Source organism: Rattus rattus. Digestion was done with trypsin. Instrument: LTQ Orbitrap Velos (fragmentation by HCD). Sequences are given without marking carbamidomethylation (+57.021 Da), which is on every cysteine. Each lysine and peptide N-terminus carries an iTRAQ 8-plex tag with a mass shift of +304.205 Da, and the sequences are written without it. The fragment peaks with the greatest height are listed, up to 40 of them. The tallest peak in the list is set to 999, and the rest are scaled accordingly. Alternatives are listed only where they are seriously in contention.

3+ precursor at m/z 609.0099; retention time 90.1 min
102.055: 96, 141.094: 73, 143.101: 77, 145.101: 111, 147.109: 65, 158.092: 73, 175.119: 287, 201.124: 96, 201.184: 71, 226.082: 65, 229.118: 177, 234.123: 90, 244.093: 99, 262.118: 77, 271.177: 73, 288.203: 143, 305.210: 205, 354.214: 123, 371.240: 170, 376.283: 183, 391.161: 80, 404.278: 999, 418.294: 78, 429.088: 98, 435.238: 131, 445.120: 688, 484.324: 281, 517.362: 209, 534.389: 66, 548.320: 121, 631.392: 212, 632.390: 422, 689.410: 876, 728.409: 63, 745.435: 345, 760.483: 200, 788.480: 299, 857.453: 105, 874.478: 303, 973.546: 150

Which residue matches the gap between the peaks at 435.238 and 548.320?
Subtraction gives 113.082, which matches the residue mass of leucine or isoleucine (L/I) (113.084).

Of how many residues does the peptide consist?
13 residues.

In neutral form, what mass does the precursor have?
Neutral mass = 3 × (m/z − 1.00728) = 1824.008 Da.

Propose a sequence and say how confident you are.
{"VLDGVVENFIM(+15.99)LR": 0.99}

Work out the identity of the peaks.
- immonium E, 102.055
- y1-NH3, 158.092
- y1, 175.119
- int. LD-CO, 201.124
- int. EN-H2O, 226.082
- int. LD, 229.118
- int. NF-CO, 234.123
- int. EN, 244.093
- int. NF, 262.118
- y2-NH3, 271.177
- y2, 288.203
- cleaved tag, 305.210
- y3-CH4SO, 371.240
- a1, 376.283
- int. ENF, 391.161
- b1, 404.278
- y3, 435.238
- y4-CH4SO, 484.324
- b2, 517.362
- y4, 548.320
- y5-CH4SO, 631.392
- b3, 632.390
- b4, 689.410
- y6-CH4SO, 745.435
- a5, 760.483
- b5, 788.480
- y7-CH4SO, 874.478
- y8-CH4SO, 973.546